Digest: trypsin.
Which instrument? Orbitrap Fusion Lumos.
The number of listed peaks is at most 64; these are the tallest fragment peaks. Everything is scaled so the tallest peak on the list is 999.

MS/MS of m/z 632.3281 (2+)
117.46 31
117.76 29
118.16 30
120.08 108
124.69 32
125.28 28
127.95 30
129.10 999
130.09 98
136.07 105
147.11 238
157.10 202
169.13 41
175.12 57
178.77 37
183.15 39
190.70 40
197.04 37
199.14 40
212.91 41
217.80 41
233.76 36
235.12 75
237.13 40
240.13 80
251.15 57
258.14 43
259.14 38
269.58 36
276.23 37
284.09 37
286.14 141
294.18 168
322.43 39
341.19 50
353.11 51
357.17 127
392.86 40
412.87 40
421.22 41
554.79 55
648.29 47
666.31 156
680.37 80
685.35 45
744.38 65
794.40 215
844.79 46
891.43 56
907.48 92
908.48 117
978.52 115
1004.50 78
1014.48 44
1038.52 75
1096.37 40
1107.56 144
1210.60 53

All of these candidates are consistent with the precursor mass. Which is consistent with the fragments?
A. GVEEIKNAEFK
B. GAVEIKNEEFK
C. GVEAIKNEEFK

Answer: C
b and y ions with a match: 7 for A, 7 for B and 11 for C.

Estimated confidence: near certain, 99%
Assigned peaks: imm F at 120.08 | a2 at 129.10 | y1-NH3 at 130.09 | y1 at 147.11 | b2 at 157.10 | a3 at 258.14 | b3 at 286.14 | y2 at 294.18 | b4 at 357.17 | b8++ at 421.22 | y5-H2O at 648.29 | y5 at 666.31 | y6 at 794.40 | y7 at 907.48 | y8 at 978.52 | y9 at 1107.56